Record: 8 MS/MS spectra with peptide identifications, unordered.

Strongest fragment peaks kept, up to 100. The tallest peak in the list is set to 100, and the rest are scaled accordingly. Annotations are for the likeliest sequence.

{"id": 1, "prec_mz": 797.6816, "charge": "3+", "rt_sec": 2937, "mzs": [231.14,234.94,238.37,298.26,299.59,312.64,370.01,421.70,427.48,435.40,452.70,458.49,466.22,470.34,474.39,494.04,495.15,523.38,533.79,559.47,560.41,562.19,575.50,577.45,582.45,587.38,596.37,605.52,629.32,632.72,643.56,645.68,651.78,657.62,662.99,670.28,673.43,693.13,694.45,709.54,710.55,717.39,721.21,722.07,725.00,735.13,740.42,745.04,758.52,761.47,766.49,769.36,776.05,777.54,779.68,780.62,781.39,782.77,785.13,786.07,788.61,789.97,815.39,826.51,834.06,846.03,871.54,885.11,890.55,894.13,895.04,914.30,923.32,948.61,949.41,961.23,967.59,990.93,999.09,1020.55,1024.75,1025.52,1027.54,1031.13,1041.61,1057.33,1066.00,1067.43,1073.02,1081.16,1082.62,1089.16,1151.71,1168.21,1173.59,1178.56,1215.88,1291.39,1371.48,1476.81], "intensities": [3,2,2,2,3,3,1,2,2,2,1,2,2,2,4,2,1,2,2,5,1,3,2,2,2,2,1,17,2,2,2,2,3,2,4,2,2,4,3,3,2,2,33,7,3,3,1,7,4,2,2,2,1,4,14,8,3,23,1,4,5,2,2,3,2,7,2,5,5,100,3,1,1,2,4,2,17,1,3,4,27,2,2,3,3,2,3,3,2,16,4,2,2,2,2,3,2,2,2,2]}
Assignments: b2+ at 231.14; y3+ at 427.48; b4+ at 458.49; b5+ at 605.52; y18+++ at 721.21; y6+ at 758.52; y15++ at 894.13; y16++ at 967.59; y17++ at 1024.75; y18++ at 1081.16
Candidate peptides:
1. TEINFPSC[+57.0215]WNGVDLDSEDHR - 99%

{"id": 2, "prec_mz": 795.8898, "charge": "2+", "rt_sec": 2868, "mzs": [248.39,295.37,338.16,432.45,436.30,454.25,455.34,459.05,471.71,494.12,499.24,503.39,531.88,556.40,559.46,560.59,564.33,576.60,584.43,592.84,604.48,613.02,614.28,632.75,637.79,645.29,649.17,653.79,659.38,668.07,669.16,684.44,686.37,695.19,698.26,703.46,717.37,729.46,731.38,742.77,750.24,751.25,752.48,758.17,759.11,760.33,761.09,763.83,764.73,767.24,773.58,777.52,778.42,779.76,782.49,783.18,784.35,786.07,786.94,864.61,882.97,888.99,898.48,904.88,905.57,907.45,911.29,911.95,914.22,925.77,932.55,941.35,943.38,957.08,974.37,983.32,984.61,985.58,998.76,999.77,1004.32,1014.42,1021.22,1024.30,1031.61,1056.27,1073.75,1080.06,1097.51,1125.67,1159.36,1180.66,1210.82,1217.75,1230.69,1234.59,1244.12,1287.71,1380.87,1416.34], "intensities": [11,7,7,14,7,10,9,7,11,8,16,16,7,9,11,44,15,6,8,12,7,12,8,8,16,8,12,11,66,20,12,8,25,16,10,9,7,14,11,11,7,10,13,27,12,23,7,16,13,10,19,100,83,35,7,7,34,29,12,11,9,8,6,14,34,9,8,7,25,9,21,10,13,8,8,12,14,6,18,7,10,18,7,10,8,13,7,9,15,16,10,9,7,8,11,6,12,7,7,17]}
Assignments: y3+ at 432.45; b5-H2O+ at 454.25; y9++ or y4+ at 560.59; y5+ at 659.38; b7+ at 686.37; y12++ at 703.46; y7+ at 905.57; b9+ at 932.55; b10+ at 1031.61; y10-NH3+ at 1217.75; b12+ at 1230.69; y10+ at 1234.59
Candidate peptides:
1. NANGDDVFVVQAWR - 99%

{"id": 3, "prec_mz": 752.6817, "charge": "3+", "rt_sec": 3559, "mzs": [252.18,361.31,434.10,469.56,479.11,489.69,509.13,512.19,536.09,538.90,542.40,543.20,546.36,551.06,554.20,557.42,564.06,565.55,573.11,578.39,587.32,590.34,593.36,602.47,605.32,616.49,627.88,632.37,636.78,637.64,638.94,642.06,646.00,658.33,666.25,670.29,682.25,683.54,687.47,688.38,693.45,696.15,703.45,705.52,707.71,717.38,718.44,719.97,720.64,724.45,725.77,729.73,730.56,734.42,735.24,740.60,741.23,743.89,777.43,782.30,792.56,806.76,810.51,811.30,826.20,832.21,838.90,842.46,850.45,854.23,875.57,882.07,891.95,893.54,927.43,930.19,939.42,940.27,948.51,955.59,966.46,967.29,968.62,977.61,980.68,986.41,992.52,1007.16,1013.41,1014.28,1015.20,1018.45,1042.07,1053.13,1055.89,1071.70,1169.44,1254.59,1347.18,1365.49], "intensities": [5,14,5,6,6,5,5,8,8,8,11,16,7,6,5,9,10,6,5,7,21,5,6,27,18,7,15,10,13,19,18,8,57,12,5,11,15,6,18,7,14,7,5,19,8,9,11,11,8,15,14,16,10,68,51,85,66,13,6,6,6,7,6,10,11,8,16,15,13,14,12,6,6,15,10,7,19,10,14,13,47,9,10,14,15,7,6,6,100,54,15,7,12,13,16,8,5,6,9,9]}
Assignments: y3+ at 361.31; b4+ at 578.39; y11++ at 602.47; y12++ at 646.00; b11++ at 682.25; b5+ at 693.45; y6+ at 705.52; b12++ at 725.77; y14++ at 782.30; y8+ at 893.54; b16-H2O++ at 939.42; b16++ or b7-H2O+ at 948.51; b7+ at 966.46; b7+ M+1 at 967.29; y9+ at 992.52
Candidate peptides:
1. LDWYDSWSPNVSTGTWSVR - 99%

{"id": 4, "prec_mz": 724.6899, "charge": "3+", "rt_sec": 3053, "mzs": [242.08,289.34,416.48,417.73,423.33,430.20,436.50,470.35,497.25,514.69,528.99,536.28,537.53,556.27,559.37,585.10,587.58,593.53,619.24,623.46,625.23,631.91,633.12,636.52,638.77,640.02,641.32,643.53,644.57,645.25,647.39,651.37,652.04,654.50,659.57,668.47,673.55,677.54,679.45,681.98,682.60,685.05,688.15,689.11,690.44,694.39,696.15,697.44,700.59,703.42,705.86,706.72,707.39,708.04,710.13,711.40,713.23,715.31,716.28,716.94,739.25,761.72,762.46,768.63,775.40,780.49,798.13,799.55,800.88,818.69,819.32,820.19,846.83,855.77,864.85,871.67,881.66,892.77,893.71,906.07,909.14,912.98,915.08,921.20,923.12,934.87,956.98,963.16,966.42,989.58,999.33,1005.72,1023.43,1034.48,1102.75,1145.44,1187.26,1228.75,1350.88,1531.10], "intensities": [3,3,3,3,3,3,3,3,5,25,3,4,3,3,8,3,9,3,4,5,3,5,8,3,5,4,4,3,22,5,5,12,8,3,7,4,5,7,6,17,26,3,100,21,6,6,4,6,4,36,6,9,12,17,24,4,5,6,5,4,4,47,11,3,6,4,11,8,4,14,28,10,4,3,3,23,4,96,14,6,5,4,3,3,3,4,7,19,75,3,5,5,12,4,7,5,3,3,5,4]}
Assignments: b3+ at 242.08; y9++ at 514.69; b5+ at 536.28; y16+++ at 644.57; b6+ or b11++ at 651.37; y12++ at 688.15; y13++ at 761.72; b7-H2O+ at 780.49; y14++ or b15-H2O++ at 819.32; y8+ at 871.67; y15++ at 892.77; y16++ at 966.42; b10+ at 1145.44
Candidate peptides:
1. GAIM[+15.9949]FDFPSYRPSIGDNLR - 99%

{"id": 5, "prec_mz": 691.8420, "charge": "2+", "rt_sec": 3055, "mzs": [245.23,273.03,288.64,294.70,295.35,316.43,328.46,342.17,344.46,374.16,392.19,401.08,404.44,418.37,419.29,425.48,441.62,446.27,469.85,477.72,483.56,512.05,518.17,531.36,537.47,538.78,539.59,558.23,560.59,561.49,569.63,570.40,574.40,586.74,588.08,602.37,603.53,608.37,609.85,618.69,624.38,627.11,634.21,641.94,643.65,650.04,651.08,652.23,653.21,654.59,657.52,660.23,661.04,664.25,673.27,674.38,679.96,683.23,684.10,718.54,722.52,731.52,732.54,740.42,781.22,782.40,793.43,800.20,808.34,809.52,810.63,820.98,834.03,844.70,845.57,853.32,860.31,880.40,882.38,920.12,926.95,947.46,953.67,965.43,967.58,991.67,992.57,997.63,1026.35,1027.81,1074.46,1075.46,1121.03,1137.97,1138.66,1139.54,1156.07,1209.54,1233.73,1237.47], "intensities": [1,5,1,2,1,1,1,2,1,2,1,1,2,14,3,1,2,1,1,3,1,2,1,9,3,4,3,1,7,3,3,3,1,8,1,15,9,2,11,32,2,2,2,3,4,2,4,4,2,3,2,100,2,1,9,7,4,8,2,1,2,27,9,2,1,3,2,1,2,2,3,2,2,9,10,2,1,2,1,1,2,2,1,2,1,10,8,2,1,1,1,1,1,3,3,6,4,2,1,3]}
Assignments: b3-H2O+ at 374.16; y3+ at 418.37; y3+ M+1 at 419.29; y4+ at 531.36; y5+ at 602.37; y10++ at 618.69; y6+ at 731.52; y6+ M+1 at 732.54; y7+ at 844.70; b8-H2O+ at 947.46; y8+ at 991.67; y9+ at 1138.66
Candidate peptides:
1. FPM[+15.9949]FLEAINER - 99%

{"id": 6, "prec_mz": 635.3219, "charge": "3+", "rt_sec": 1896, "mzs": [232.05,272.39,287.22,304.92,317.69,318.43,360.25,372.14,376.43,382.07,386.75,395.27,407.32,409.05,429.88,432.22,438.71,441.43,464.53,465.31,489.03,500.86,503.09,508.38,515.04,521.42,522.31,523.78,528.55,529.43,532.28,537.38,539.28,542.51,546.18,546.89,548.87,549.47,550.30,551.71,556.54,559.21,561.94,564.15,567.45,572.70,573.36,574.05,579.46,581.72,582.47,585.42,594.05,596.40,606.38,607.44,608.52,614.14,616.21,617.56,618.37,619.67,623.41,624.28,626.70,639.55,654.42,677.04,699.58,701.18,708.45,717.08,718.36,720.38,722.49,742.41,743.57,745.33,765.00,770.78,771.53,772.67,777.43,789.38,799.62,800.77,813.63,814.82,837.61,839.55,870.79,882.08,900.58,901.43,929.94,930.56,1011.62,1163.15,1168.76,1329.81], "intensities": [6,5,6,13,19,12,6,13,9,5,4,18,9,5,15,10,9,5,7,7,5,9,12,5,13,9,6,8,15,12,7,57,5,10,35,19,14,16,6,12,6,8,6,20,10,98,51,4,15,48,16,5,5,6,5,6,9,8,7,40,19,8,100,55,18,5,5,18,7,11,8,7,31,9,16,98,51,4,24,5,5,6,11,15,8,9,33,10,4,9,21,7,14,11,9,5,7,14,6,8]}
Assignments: y3-H2O+ at 287.22; y4+ at 376.43; y9++ at 407.32; b10++ at 503.09; y11++ at 515.04; b11-H2O++ at 537.38; b11++ at 546.18; y12-H2O++ at 549.47; b12-H2O++ at 572.70; b12++ at 581.72; y13++ at 594.05; y15-H2O++ at 677.04; b15++ at 708.45; b7+ at 718.36; y8+ at 742.41; y8+ M+1 at 743.57; y17++ or b16++ at 765.00; b8+ at 789.38; y18-H2O++ at 799.62; b17++ at 800.77; y9+ at 813.63; y9+ M+1 at 814.82; y10+ at 900.58; y11-NH3+ at 1011.62
Candidate peptides:
1. QC[+57.0215]SASAIASQSAPGVLASAK - 90%

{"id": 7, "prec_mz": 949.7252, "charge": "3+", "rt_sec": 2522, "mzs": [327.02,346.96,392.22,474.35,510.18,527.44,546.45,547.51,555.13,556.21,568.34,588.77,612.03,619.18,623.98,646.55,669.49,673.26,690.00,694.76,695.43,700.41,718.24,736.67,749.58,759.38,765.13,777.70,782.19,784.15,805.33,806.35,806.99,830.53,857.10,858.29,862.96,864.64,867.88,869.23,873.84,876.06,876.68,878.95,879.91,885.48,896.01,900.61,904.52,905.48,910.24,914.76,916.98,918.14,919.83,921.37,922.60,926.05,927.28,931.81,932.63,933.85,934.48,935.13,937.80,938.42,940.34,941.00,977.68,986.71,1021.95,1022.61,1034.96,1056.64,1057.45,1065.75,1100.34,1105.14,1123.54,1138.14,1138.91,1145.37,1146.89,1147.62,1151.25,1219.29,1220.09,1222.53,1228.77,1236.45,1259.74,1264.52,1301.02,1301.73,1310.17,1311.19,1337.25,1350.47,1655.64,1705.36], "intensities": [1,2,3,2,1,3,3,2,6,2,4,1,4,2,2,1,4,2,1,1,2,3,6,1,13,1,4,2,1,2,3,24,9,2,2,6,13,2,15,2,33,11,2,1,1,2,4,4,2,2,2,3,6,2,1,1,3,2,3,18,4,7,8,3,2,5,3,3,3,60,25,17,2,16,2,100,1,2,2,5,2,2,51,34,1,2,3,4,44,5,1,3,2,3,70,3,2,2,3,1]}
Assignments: b3+ at 392.22; y7++ at 474.35; b4+ at 555.13; b4+ M+1 at 556.21; y9++ at 568.34; y11++ at 669.49; b5+ at 718.24; y12++ at 749.58; b6+ at 805.33; y13++ at 806.35; b7-H2O+ at 858.29; y14++ at 862.96; y21-H2O+++ at 867.88; y21+++ at 873.84; b7+ or b15-H2O++ at 876.06; y15-H2O++ at 933.85; y16++ at 986.71; y17++ at 1021.95; y18-H2O++ at 1056.64; y18++ at 1065.75; y19++ at 1146.89; y10+ at 1222.53; y20++ at 1228.77; b10+ at 1236.45; y21++ at 1310.17; b11+ at 1350.47
Candidate peptides:
1. VEYYYSASC[+57.0215]LNC[+57.0215]DSGMTHYGWQR - 99%

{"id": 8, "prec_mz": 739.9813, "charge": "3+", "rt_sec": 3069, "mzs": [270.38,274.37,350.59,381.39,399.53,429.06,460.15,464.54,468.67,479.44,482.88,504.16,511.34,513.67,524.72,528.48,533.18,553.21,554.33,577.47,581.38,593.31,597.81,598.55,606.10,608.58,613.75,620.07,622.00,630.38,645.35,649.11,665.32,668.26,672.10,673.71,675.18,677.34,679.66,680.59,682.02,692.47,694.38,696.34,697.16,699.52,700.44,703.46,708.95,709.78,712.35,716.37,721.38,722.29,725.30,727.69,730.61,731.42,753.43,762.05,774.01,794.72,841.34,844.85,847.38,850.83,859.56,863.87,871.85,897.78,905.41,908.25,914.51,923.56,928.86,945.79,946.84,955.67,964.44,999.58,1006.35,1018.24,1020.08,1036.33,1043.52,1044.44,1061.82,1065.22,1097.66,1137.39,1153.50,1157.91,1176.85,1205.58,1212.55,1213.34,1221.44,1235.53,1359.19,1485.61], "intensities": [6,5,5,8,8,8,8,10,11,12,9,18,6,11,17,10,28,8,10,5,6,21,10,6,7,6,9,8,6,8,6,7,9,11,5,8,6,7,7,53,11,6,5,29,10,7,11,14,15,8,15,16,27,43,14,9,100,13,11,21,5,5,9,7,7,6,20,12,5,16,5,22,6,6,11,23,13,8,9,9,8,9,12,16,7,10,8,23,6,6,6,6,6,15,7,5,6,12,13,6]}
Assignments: b9++ at 468.67; b10++ at 533.18; y9++ at 577.47; b11-H2O++ at 597.81; b6+ at 622.00; b12++ at 680.59; y6+ at 696.34; y6+ M+1 at 697.16; b13++ at 762.05; y7-H2O+ at 841.34; b16++ at 897.78; b17-H2O++ at 945.79; y8+ at 1006.35; b18++ at 1036.33; b10+ at 1065.22; y9+ at 1153.50; b11+ at 1212.55
Candidate peptides:
1. C[+57.0215]EASSSSLNEFFYGDVDYK - 90%

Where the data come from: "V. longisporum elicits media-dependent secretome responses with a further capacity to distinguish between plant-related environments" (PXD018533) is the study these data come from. Species sampled: Verticillium longisporum. The study compares the secreted proteins (exoproteome) of the vascular plant pathogen Verticillium longisporum grown in different media, including non-plant media, pectin-rich simulated xylem medium and xylem sap extracted from Brassica napus. Pre-grown mycelium was shifted into each medium for four days, and supernatant proteins were analysed by gel-based label-free LC-MS/MS. Conditions of this sample: strain: Vl43; material: culture supernatant (exoproteome); medium: simulated xylem medium; time: 4 days in test medium after 4 days pre-culture. Enzymatic digestion was performed using trypsin. Fragmentation: CID; instrument: LTQ Orbitrap Velos. Fragments were measured at unit resolution, so match them within 0.5 m/z.